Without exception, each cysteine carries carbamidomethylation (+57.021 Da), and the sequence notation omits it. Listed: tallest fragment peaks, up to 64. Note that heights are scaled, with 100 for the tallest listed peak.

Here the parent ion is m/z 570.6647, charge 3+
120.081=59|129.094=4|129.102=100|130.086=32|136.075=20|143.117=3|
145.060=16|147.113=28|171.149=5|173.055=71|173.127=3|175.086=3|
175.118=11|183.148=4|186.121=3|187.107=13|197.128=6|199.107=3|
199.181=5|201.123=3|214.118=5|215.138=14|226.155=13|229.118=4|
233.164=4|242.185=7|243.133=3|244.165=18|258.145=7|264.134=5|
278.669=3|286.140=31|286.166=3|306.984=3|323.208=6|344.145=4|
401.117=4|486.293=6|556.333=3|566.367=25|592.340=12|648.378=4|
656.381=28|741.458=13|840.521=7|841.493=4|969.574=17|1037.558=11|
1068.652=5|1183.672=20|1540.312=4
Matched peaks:
y(1)-18 129.102
y(1)-17 130.086
a(1) 145.060
y(1) 147.113
b(1) 173.055
y(3)-18^2 186.121
int. VE-28 201.123
int. LE-28 215.138
int. VE 229.118
int. LK 242.185
int. LE 243.133
a(2) 258.145
b(2) 286.140
int. DVE 344.145
y(4) 486.293
y(10)^2 592.340
y(11)^2 656.381
y(6) 741.458
y(7) 840.521
y(8) 969.574
y(9) 1068.652
y(10) 1183.672
Possible identities:
1. [Carbamyl]-ELLKDVEVVRPLEK, probability 0.99
Modified residues: carbamylation on the N-terminus
Precursor mass error: -0.0 ppm
Matched intensity: 63%
From protein: Nestin (NES, P48681)
Location: 595-608
Taxon: Homo sapiens
Order not fixed by the main ion series: V9-R10, P11-E13

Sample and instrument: Sample organism: Homo sapiens. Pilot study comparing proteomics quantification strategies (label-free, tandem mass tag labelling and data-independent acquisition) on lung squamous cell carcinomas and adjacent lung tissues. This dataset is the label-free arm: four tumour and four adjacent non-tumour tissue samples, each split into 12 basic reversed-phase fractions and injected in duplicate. The sample: material: lung tissue; clinical group: adjacent non-tumor lung; method: label-free LC-MS/MS, Q Exactive, basic reversed-phase fractionation; fraction: bRPLC fraction 06. Digest: trypsin. The peptide ions were fragmented by HCD.